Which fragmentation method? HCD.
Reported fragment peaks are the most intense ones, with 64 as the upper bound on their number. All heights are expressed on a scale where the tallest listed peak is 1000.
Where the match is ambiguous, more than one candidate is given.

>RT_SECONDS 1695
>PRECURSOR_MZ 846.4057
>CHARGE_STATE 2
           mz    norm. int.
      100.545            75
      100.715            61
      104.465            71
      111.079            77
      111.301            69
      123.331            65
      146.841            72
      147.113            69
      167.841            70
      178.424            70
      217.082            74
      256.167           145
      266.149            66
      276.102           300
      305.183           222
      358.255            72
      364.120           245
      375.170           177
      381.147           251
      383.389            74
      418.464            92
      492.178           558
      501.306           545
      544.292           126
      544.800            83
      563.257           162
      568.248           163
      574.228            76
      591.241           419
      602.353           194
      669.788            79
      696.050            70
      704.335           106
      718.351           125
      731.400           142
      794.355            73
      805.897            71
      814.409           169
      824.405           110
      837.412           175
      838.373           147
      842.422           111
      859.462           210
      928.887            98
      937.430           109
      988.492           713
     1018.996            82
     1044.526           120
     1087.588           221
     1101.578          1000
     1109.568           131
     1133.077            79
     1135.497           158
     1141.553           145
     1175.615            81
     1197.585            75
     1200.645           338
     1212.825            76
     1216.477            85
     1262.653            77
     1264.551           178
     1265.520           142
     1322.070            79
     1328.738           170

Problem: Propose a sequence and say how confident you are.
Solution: SEM[Oxidation]QVIEQETPVSAK [very likely, 90%]

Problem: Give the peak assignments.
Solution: 147.113: y1; 217.082: b2; 276.102: internal M[Oxidation]Q; 305.183: y3; 364.120: b3; 375.170: internal M[Oxidation]QV; 492.178: b4; 501.306: y5; 574.228: b5-NH3; 591.241: b5; 602.353: y6; 704.335: b6; 731.400: y7; 837.412: prec-H2O^2; 842.422: y8-NH3; 859.462: y8; 988.492: y9; 1101.578: y10; 1200.645: y11